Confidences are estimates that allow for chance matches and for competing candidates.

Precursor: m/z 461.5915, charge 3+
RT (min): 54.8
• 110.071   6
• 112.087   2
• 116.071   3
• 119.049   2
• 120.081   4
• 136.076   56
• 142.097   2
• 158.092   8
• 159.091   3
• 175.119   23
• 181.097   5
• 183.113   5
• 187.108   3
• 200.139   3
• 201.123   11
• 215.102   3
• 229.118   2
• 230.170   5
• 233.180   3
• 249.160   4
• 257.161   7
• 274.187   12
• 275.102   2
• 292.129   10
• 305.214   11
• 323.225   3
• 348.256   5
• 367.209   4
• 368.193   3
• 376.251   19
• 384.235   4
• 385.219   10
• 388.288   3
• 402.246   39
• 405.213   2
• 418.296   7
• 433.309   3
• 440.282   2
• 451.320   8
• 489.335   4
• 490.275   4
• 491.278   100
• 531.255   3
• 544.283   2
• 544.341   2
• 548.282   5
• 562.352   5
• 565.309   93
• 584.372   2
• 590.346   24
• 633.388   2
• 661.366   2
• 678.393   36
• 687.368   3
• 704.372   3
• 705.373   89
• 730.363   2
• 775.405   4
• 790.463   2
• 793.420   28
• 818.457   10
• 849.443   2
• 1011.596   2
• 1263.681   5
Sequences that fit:
* (tmtpro)-ADVDLYQVR (0.99)
Monoisotopic mass: 1381.7526 Da
Intensity explained: 85%
Bonds covered: 8 of 8
Organism: Rattus norvegicus
Neutral mass: 1381.753 Da
Order taken from the database: none
Assignments: immonium R-NH3 = 112.087, immonium Y = 136.076, y1-NH3 = 158.092, y1 = 175.119, int(DV-CO) = 187.108, int(DL-CO) = 201.123, int(DV) = 215.102, int(DL) = 229.118, y2-NH3 = 257.161, y2 = 274.187, int(YQ) = 292.129, cleaved tag = 305.214, a1 = 348.256, b1 = 376.251, y3-H2O = 384.235, y3-NH3 = 385.219, y3 = 402.246, int(LYQ) = 405.213, b2 = 491.278, y4-NH3 = 548.282, a3 = 562.352, y4 = 565.309, b3 = 590.346, y5-NH3 = 661.366, y5 = 678.393, b4-H2O = 687.368, b4 = 705.373, y6-H2O = 775.405, a5 = 790.463, y6 = 793.420, b5 = 818.457

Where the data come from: Derived from Rattus norvegicus. Conditions of this sample: material: hippocampus; time: aged (70 weeks old at start); tmt mix: ethanol gavage and water gavage rats; fraction: 18. Digestion protease: trypsin. The measurements were made on Q Exactive HF.